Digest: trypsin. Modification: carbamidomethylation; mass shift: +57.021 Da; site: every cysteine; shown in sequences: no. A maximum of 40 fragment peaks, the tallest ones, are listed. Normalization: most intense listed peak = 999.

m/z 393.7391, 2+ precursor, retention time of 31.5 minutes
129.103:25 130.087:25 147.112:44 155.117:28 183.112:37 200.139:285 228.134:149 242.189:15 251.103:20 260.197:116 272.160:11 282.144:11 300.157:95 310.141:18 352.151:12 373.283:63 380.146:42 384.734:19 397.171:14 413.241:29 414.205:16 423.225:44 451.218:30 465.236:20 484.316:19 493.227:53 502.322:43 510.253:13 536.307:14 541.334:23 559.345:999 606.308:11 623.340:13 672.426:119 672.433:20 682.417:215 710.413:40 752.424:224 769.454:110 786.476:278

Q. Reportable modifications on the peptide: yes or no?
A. No modification to report.

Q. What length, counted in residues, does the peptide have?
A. A total of 7 residues.

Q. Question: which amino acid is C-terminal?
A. K, that is, lysine.

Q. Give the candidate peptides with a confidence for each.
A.
- NLGEILK, highly likely, 90%

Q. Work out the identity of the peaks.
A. 129.10 y1-H2O, 130.09 y1-NH3, 147.11 y1, 200.14 a2, 228.13 b2, 260.20 y2, 282.14 internal-LGE-H2O, 300.16 internal-LGE, 373.28 y3, 384.73 precursor-H2O^2+, 397.17 b4-NH3, 413.24 internal-LGEI, 414.21 b4, 484.32 y4-H2O, 502.32 y4, 510.25 b5-NH3, 541.33 y5-H2O, 559.35 y5, 623.34 b6-NH3, 672.43 y6, 786.48 precursor

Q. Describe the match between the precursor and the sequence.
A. Since the calculated m/z is 393.7396, the error works out to -1.3 ppm.

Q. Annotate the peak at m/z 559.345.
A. At m/z 559.345: y5, corresponding to the last 5 residues (GEILK), charge 1+.

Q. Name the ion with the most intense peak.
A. At m/z 559.345: y5, corresponding to the last 5 residues (GEILK), charge 1+.

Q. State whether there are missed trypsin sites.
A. There are none.